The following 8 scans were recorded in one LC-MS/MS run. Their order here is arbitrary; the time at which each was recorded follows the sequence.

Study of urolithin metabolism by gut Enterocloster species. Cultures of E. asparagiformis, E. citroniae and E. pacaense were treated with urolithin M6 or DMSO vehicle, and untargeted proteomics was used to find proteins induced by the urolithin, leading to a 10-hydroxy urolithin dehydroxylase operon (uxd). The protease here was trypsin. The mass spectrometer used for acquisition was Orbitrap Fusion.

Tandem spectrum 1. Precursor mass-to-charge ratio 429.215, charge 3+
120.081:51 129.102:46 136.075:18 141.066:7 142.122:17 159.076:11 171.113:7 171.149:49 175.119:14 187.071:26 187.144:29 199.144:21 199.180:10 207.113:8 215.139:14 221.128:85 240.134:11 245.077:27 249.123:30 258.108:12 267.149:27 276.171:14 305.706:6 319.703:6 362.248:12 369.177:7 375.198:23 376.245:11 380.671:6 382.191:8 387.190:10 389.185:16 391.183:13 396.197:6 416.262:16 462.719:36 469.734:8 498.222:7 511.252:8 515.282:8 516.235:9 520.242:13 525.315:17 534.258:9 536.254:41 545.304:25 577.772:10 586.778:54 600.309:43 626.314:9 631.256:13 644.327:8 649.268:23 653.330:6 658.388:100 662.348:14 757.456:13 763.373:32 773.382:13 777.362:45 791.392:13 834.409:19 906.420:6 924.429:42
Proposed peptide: ITFFKEEKED
Confidence: 99%
Identified fragments:
120.081 51 immonium F
129.102 46 unassigned
136.075 18 unassigned
141.066 7 unassigned
142.122 17 unassigned
159.076 11 unassigned
171.113 7 unassigned
171.149 49 unassigned
175.119 14 unassigned
187.071 26 unassigned
187.144 29 a2
199.144 21 unassigned
199.180 10 unassigned
207.113 8 unassigned
215.139 14 b2
221.128 85 unassigned
240.134 11 unassigned
245.077 27 y2-H2O
249.123 30 unassigned
258.108 12 unassigned
267.149 27 unassigned
276.171 14 unassigned
305.706 6 unassigned
319.703 6 unassigned
362.248 12 unassigned
369.177 7 internal-KEE-H2O
375.198 23 b6-NH3++
376.245 11 unassigned
380.671 6 y6-NH3++
382.191 8 unassigned
387.190 10 internal-KEE
389.185 16 y6++
391.183 13 y3
396.197 6 unassigned
416.262 16 unassigned
462.719 36 y7++
469.734 8 unassigned
498.222 7 unassigned
511.252 8 unassigned
515.282 8 internal-KEEK
516.235 9 unassigned
520.242 13 unassigned
525.315 17 unassigned
534.258 9 internal-FKEE
536.254 41 y8++
545.304 25 unassigned
577.772 10 y9-H2O++
586.778 54 y9++
600.309 43 unassigned
626.314 9 unassigned
631.256 13 y5-H2O
644.327 8 unassigned
649.268 23 y5
653.330 6 unassigned
658.388 100 unassigned
662.348 14 unassigned
757.456 13 unassigned
763.373 32 unassigned
773.382 13 unassigned
777.362 45 y6
791.392 13 unassigned
834.409 19 unassigned
906.420 6 y7-H2O
924.429 42 y7
RT (min): 67.5

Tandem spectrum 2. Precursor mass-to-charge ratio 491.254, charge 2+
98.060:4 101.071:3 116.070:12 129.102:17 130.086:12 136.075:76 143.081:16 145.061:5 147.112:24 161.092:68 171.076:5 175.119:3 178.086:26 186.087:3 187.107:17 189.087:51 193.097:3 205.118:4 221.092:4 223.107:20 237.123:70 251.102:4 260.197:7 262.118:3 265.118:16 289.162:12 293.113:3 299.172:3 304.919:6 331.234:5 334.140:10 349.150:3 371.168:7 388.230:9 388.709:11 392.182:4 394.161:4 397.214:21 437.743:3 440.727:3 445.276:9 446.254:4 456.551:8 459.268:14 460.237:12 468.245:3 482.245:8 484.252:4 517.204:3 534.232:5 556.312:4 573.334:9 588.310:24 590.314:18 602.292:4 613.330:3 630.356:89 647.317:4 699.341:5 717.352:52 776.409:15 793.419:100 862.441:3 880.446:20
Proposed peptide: TSYGQNALK
Confidence: 99%
Identified fragments:
98.060 4 unassigned
101.071 3 immonium Q
116.070 12 unassigned
129.102 17 y1-H2O
130.086 12 y1-NH3
136.075 76 immonium Y
143.081 16 unassigned
145.061 5 unassigned
147.112 24 y1
161.092 68 a2
171.076 5 b2-H2O
175.119 3 unassigned
178.086 26 unassigned
186.087 3 internal-GQ
187.107 17 unassigned
189.087 51 b2
193.097 3 internal-YG-CO
205.118 4 unassigned
221.092 4 internal-YG
223.107 20 internal-SY-CO
237.123 70 unassigned
251.102 4 internal-SY
260.197 7 y2
262.118 3 unassigned
265.118 16 unassigned
289.162 12 unassigned
293.113 3 unassigned
299.172 3 internal-NAL
304.919 6 unassigned
331.234 5 y3
334.140 10 b3-H2O
349.150 3 internal-YGQ
371.168 7 internal-GQNA
388.230 9 unassigned
388.709 11 unassigned
392.182 4 unassigned
394.161 4 unassigned
397.214 21 y7++
437.743 3 unassigned
440.727 3 y8++
445.276 9 y4
446.254 4 unassigned
456.551 8 unassigned
459.268 14 unassigned
460.237 12 unassigned
468.245 3 unassigned
482.245 8 p-H2O++
484.252 4 unassigned
517.204 3 unassigned
534.232 5 unassigned
556.312 4 y5-NH3
573.334 9 y5
588.310 24 unassigned
590.314 18 unassigned
602.292 4 unassigned
613.330 3 y6-NH3
630.356 89 y6
647.317 4 unassigned
699.341 5 unassigned
717.352 52 unassigned
776.409 15 unassigned
793.419 100 y7
862.441 3 y8-H2O
880.446 20 y8
Likely co-fragmented peptide: TYEEAVGGR, 2+, precursor 491.24. Ions: y1 175.12, b2 265.12, y3 289.16, y4 388.23, b3 394.16, y5 459.27, y6 588.31, y7 717.35
RT (min): 42.5

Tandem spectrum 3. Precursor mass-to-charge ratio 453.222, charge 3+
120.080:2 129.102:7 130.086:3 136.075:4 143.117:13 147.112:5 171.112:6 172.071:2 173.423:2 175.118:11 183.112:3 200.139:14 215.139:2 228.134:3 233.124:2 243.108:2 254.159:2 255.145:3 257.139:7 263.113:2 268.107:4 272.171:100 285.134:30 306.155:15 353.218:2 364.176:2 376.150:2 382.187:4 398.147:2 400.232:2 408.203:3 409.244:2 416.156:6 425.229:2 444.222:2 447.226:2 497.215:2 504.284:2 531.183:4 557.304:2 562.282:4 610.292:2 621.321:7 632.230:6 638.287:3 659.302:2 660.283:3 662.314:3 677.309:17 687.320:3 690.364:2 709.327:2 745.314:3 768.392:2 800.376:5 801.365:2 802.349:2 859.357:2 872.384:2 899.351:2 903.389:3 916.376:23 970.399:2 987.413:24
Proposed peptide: VAGNLTDHYDPR
Confidence: 99%
Identified fragments:
120.080 2 unassigned
129.102 7 unassigned
130.086 3 unassigned
136.075 4 immonium Y
143.117 13 a2
147.112 5 unassigned
171.112 6 b2
172.071 2 internal-GN
173.423 2 unassigned
175.118 11 y1
183.112 3 unassigned
200.139 14 a3
215.139 2 internal-LT
228.134 3 b3
233.124 2 unassigned
243.108 2 internal-AGN
254.159 2 y2-H2O
255.145 3 y2-NH3
257.139 7 unassigned
263.113 2 unassigned
268.107 4 unassigned
272.171 100 y2
285.134 30 unassigned
306.155 15 unassigned
353.218 2 unassigned
364.176 2 unassigned
376.150 2 internal-YDP
382.187 4 unassigned
398.147 2 unassigned
400.232 2 unassigned
408.203 3 unassigned
409.244 2 unassigned
416.156 6 internal-DHY
425.229 2 unassigned
444.222 2 unassigned
447.226 2 unassigned
497.215 2 unassigned
504.284 2 unassigned
531.183 4 internal-DHYD
557.304 2 unassigned
562.282 4 unassigned
610.292 2 unassigned
621.321 7 unassigned
632.230 6 unassigned
638.287 3 unassigned
659.302 2 unassigned
660.283 3 unassigned
662.314 3 unassigned
677.309 17 unassigned
687.320 3 y5
690.364 2 unassigned
709.327 2 unassigned
745.314 3 unassigned
768.392 2 unassigned
800.376 5 unassigned
801.365 2 unassigned
802.349 2 y6
859.357 2 unassigned
872.384 2 unassigned
899.351 2 unassigned
903.389 3 y7
916.376 23 unassigned
970.399 2 unassigned
987.413 24 unassigned
RT (min): 54.2

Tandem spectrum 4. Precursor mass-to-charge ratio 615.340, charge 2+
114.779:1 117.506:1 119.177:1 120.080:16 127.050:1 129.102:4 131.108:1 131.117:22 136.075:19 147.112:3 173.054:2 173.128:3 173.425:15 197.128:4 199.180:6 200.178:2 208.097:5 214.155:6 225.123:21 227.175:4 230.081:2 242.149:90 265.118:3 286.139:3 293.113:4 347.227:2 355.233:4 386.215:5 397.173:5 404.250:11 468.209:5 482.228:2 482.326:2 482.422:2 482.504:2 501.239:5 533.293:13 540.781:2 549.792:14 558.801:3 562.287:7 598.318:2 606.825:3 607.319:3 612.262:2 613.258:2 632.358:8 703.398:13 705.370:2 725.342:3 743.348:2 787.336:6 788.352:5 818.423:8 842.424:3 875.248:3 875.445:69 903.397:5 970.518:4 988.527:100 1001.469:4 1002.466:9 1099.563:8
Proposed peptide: IQIGDAVEGTVK
Confidence: 99%
Identified fragments:
114.779 1 unassigned
117.506 1 unassigned
119.177 1 unassigned
120.080 16 unassigned
127.050 1 unassigned
129.102 4 y1-H2O
131.108 1 unassigned
131.117 22 unassigned
136.075 19 unassigned
147.112 3 y1
173.054 2 internal-GD
173.128 3 unassigned
173.425 15 unassigned
197.128 4 unassigned
199.180 6 unassigned
200.178 2 unassigned
208.097 5 unassigned
214.155 6 a2
225.123 21 b2-NH3
227.175 4 unassigned
230.081 2 unassigned
242.149 90 b2
265.118 3 unassigned
286.139 3 internal-IGD
293.113 4 unassigned
347.227 2 y3
355.233 4 b3
386.215 5 unassigned
397.173 5 unassigned
404.250 11 y4
468.209 5 unassigned
482.228 2 unassigned
482.326 2 unassigned
482.422 2 unassigned
482.504 2 unassigned
501.239 5 unassigned
533.293 13 y5
540.781 2 unassigned
549.792 14 y11-H2O++
558.801 3 y11++
562.287 7 unassigned
598.318 2 b6
606.825 3 p-NH3++
607.319 3 unassigned
612.262 2 unassigned
613.258 2 unassigned
632.358 8 y6
703.398 13 y7
705.370 2 unassigned
725.342 3 unassigned
743.348 2 unassigned
787.336 6 unassigned
788.352 5 unassigned
818.423 8 y8
842.424 3 unassigned
875.248 3 unassigned
875.445 69 y9
903.397 5 unassigned
970.518 4 y10-H2O
988.527 100 y10
1001.469 4 unassigned
1002.466 9 unassigned
1099.563 8 y11-NH3
RT (min): 79.0

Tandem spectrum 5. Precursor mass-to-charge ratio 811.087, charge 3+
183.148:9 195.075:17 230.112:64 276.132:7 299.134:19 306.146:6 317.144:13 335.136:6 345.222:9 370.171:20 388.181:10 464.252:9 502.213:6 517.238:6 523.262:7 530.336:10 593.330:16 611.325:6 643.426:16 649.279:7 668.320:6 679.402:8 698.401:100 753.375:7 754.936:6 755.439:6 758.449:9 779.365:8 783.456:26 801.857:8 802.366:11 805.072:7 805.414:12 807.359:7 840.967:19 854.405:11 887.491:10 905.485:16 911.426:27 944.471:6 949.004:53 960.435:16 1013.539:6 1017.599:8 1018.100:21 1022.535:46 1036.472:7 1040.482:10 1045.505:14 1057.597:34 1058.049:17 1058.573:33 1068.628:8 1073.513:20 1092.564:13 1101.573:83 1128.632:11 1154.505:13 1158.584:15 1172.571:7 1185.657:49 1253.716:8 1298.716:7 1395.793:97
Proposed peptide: TQSAFSEDGLPIGAGLEDLGKGLR
Confidence: 99%
Identified fragments:
183.148 9 unassigned
195.075 17 unassigned
230.112 64 b2
276.132 7 unassigned
299.134 19 b3-H2O
306.146 6 internal-SAF
317.144 13 b3
335.136 6 unassigned
345.222 9 y3
370.171 20 b4-H2O
388.181 10 b4
464.252 9 unassigned
502.213 6 unassigned
517.238 6 b5-H2O
523.262 7 unassigned
530.336 10 y5
593.330 16 y12++
611.325 6 unassigned
643.426 16 y6
649.279 7 unassigned
668.320 6 unassigned
679.402 8 unassigned
698.401 100 y14++
753.375 7 unassigned
754.936 6 y15++
755.439 6 y15++ 13C
758.449 9 y7
779.365 8 unassigned
783.456 26 y16++
801.857 8 unassigned
802.366 11 unassigned
805.072 7 p-H2O+++
805.414 12 p-NH3+++
807.359 7 unassigned
840.967 19 y17++
854.405 11 unassigned
887.491 10 y8
905.485 16 y18++
911.426 27 unassigned
944.471 6 unassigned
949.004 53 y19++
960.435 16 unassigned
1013.539 6 y20-H2O++
1017.599 8 unassigned
1018.100 21 unassigned
1022.535 46 y20++
1036.472 7 b10
1040.482 10 unassigned
1045.505 14 unassigned
1057.597 34 y10
1058.049 17 y21++
1058.573 33 unassigned
1068.628 8 unassigned
1073.513 20 unassigned
1092.564 13 y22-H2O++
1101.573 83 y22++
1128.632 11 y11
1154.505 13 unassigned
1158.584 15 unassigned
1172.571 7 unassigned
1185.657 49 y12
1253.716 8 unassigned
1298.716 7 unassigned
1395.793 97 y14
RT (min): 125.2

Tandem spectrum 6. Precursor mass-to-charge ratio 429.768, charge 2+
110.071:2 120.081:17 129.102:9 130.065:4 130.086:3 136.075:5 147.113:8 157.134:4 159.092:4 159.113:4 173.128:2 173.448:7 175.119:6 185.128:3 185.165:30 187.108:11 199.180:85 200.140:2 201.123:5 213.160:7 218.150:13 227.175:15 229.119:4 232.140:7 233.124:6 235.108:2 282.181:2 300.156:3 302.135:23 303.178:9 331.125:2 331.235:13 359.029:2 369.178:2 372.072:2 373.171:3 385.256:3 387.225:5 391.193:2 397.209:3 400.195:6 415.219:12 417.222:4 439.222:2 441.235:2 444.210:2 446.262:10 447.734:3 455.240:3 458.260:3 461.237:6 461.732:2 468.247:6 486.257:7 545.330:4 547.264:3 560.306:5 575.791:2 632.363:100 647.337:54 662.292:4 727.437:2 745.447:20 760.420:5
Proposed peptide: IISVDLAK
Confidence: 99%
Identified fragments:
110.071 2 unassigned
120.081 17 unassigned
129.102 9 y1-H2O
130.065 4 unassigned
130.086 3 y1-NH3
136.075 5 unassigned
147.113 8 y1
157.134 4 internal-LA-CO
159.092 4 unassigned
159.113 4 internal-SV-CO
173.128 2 unassigned
173.448 7 unassigned
175.119 6 unassigned
185.128 3 internal-LA
185.165 30 unassigned
187.108 11 internal-SV
199.180 85 a2
200.140 2 y2-H2O
201.123 5 y2-NH3
213.160 7 unassigned
218.150 13 y2
227.175 15 b2
229.119 4 internal-DL
232.140 7 unassigned
233.124 6 unassigned
235.108 2 unassigned
282.181 2 unassigned
300.156 3 internal-DLA
302.135 23 internal-SVD
303.178 9 unassigned
331.125 2 unassigned
331.235 13 y3
359.029 2 unassigned
369.178 2 unassigned
372.072 2 unassigned
373.171 3 unassigned
385.256 3 unassigned
387.225 5 unassigned
391.193 2 unassigned
397.209 3 unassigned
400.195 6 unassigned
415.219 12 internal-ISVD
417.222 4 unassigned
439.222 2 unassigned
441.235 2 unassigned
444.210 2 unassigned
446.262 10 y4
447.734 3 unassigned
455.240 3 unassigned
458.260 3 unassigned
461.237 6 unassigned
461.732 2 unassigned
468.247 6 unassigned
486.257 7 unassigned
545.330 4 y5
547.264 3 unassigned
560.306 5 unassigned
575.791 2 unassigned
632.363 100 y6
647.337 54 unassigned
662.292 4 unassigned
727.437 2 y7-H2O
745.447 20 y7
760.420 5 unassigned
RT (min): 75.9

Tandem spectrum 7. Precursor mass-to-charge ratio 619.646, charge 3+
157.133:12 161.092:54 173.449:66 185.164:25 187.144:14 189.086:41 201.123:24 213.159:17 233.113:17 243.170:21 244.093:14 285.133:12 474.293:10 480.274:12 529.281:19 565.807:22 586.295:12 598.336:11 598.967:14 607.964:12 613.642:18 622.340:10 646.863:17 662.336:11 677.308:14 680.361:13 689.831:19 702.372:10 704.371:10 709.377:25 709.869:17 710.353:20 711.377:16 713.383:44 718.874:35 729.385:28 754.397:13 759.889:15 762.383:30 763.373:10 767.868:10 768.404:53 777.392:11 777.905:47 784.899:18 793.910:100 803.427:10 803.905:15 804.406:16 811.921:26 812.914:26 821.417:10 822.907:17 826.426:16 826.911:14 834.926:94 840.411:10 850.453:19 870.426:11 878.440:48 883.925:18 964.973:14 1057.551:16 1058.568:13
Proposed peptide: TSNETEHVKELDKLVD
Confidence: 99%
Identified fragments:
157.133 12 unassigned
161.092 54 a2
173.449 66 unassigned
185.164 25 unassigned
187.144 14 unassigned
189.086 41 b2
201.123 24 unassigned
213.159 17 unassigned
233.113 17 y2
243.170 21 unassigned
244.093 14 unassigned
285.133 12 unassigned
474.293 10 y4
480.274 12 y8++
529.281 19 unassigned
565.807 22 unassigned
586.295 12 unassigned
598.336 11 y10++
598.967 14 unassigned
607.964 12 unassigned
613.642 18 p-H2O+++
622.340 10 unassigned
646.863 17 unassigned
662.336 11 unassigned
677.308 14 unassigned
680.361 13 unassigned
689.831 19 unassigned
702.372 10 unassigned
704.371 10 y12-H2O++
709.377 25 unassigned
709.869 17 unassigned
710.353 20 unassigned
711.377 16 unassigned
713.383 44 y12++
718.874 35 unassigned
729.385 28 unassigned
754.397 13 unassigned
759.889 15 unassigned
762.383 30 unassigned
763.373 10 unassigned
767.868 10 unassigned
768.404 53 unassigned
777.392 11 unassigned
777.905 47 y13++
784.899 18 unassigned
793.910 100 unassigned
803.427 10 unassigned
803.905 15 b14-H2O++
804.406 16 b14-NH3++
811.921 26 unassigned
812.914 26 b14++
821.417 10 unassigned
822.907 17 unassigned
826.426 16 unassigned
826.911 14 unassigned
834.926 94 y14++
840.411 10 unassigned
850.453 19 unassigned
870.426 11 unassigned
878.440 48 y15++
883.925 18 unassigned
964.973 14 unassigned
1057.551 16 unassigned
1058.568 13 unassigned
RT (min): 71.2

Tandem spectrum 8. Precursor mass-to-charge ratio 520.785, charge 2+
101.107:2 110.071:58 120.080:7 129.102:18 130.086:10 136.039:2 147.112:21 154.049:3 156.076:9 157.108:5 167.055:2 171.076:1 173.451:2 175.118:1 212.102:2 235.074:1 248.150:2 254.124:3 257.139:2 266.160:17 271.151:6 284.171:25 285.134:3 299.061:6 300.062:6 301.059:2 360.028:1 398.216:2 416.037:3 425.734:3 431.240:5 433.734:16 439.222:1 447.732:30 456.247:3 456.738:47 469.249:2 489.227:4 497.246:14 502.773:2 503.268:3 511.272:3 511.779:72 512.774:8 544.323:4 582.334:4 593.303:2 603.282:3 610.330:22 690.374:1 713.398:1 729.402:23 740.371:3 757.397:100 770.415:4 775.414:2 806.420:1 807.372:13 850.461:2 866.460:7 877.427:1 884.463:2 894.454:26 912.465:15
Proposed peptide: RNPELFHK
Confidence: 99%
Identified fragments:
101.107 2 immonium K
110.071 58 immonium H
120.080 7 immonium F
129.102 18 y1-H2O
130.086 10 y1-NH3
136.039 2 unassigned
147.112 21 y1
154.049 3 unassigned
156.076 9 unassigned
157.108 5 unassigned
167.055 2 unassigned
171.076 1 unassigned
173.451 2 unassigned
175.118 1 unassigned
212.102 2 internal-NP
235.074 1 unassigned
248.150 2 unassigned
254.124 3 b2-NH3
257.139 2 internal-FH-CO
266.160 17 y2-H2O
271.151 6 b2
284.171 25 y2
285.134 3 internal-FH
299.061 6 unassigned
300.062 6 unassigned
301.059 2 unassigned
360.028 1 unassigned
398.216 2 internal-LFH
416.037 3 unassigned
425.734 3 unassigned
431.240 5 y3
433.734 16 unassigned
439.222 1 b7-NH3++
447.732 30 b7++
456.247 3 unassigned
456.738 47 unassigned
469.249 2 a4
489.227 4 unassigned
497.246 14 b4
502.773 2 unassigned
503.268 3 unassigned
511.272 3 unassigned
511.779 72 p-H2O++
512.774 8 unassigned
544.323 4 y4
582.334 4 a5
593.303 2 b5-NH3
603.282 3 unassigned
610.330 22 b5
690.374 1 unassigned
713.398 1 unassigned
729.402 23 a6
740.371 3 b6-NH3
757.397 100 b6
770.415 4 y6
775.414 2 unassigned
806.420 1 unassigned
807.372 13 unassigned
850.461 2 unassigned
866.460 7 a7
877.427 1 b7-NH3
884.463 2 y7
894.454 26 b7
912.465 15 unassigned
RT (min): 35.4